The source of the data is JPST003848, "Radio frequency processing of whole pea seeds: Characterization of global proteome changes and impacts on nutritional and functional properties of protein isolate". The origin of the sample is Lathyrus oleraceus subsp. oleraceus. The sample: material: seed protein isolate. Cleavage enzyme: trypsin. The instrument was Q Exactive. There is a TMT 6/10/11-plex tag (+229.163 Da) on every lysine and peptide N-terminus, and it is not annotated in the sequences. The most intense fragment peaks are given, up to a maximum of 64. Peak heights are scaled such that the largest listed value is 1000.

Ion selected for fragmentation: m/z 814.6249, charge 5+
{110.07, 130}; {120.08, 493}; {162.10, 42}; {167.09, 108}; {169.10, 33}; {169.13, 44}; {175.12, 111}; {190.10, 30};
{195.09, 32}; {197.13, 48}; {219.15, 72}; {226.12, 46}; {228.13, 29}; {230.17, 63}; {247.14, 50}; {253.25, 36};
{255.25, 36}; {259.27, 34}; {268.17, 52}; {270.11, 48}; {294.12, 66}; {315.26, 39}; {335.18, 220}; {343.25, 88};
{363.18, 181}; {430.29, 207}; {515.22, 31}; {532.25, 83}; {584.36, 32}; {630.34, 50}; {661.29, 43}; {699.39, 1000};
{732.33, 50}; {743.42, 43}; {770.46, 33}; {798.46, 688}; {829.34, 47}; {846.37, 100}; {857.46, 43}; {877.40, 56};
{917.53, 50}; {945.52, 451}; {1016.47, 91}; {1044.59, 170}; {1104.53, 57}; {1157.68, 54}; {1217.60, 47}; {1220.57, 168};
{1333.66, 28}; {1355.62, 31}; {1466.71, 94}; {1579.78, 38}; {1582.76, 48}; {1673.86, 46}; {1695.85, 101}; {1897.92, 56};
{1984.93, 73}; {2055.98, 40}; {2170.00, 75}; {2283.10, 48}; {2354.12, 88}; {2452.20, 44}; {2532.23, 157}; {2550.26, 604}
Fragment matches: 110.07 = Imm-H, 120.08 = Imm-F, 167.09 = int GH-28, 169.10 = int PA, 169.13 = int PV-28, 175.12 = y1, 195.09 = int GH, 197.13 = int PV, 219.15 = int VF-28, 226.12 = int PAG, 228.13 = int IN, 230.17 = whole tag, 247.14 = int VF, 268.17 = int PVA, 270.11 = int PGD, 315.26 = a1, 343.25 = b1, 363.18 = int PAGH, 430.29 = b2, 515.22 = y4-17, 532.25 = y4, 584.36 = b4, 661.29 = y5, 699.39 = b5, 732.33 = y6, 770.46 = a6, 798.46 = b6, 829.34 = y7-17, 846.37 = y7, 917.53 = a7, 945.52 = b7, 1016.47 = y9, 1044.59 = b8, 1157.68 = b9, 1220.57 = y11, 1333.66 = y12, 1673.86 = y15, 1897.92 = y17, 1984.93 = y18, 2055.98 = y19, 2170.00 = y20, 2283.10 = y21, 2354.12 = y22, 2532.23 = y24-18, 2550.26 = y24
Plausible peptides:
  LSPGDVFVIPAGHPVAINASSDLNLIGFGINAENNER and a sodium ion in place of a proton (+21.982 Da), position not fixed by the fragments [0.90]